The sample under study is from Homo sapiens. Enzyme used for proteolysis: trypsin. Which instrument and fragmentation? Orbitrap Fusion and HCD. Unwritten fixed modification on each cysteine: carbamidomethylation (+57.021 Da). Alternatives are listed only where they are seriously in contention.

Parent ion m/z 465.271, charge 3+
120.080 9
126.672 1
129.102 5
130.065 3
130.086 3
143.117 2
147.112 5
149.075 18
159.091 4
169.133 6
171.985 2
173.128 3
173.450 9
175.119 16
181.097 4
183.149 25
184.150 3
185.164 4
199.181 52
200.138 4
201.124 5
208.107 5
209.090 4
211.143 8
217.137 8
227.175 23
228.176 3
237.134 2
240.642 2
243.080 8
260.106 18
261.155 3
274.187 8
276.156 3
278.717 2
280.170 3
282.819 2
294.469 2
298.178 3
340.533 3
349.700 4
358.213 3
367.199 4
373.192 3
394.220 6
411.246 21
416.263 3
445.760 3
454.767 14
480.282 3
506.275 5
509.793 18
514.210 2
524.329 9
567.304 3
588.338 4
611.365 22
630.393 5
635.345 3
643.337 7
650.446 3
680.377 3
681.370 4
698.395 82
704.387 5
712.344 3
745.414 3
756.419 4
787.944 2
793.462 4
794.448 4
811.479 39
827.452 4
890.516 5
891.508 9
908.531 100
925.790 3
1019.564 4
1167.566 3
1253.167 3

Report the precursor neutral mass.
1392.791 Da, which is the difference m/z − 1.00728 multiplied by 3.

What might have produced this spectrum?
LLMQPLSSIHVR (99%)

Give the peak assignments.
173.128 (internal LS-28) | 175.119 (y1) | 183.149 (internal PL-28) | 199.181 (a2) | 201.124 (internal LS) | 211.143 (internal PL) | 227.175 (b2) | 237.134 (internal HV) | 260.106 (internal MQ) | 274.187 (y2) | 298.178 (internal PLS) | 349.700 (y6^2) | 358.213 (b3) | 373.192 (internal LMQ) | 394.220 (y3-17) | 411.246 (y3) | 445.760 (y8-18^2) | 454.767 (y8^2) | 509.793 (y9-18^2) | 524.329 (y4) | 611.365 (y5) | 680.377 (y6-18) | 681.370 (y6-17) | 698.395 (y6) | 793.462 (y7-18) | 794.448 (y7-17) | 811.479 (y7) | 890.516 (y8-18) | 891.508 (y8-17) | 908.531 (y8) | 1019.564 (y9-17)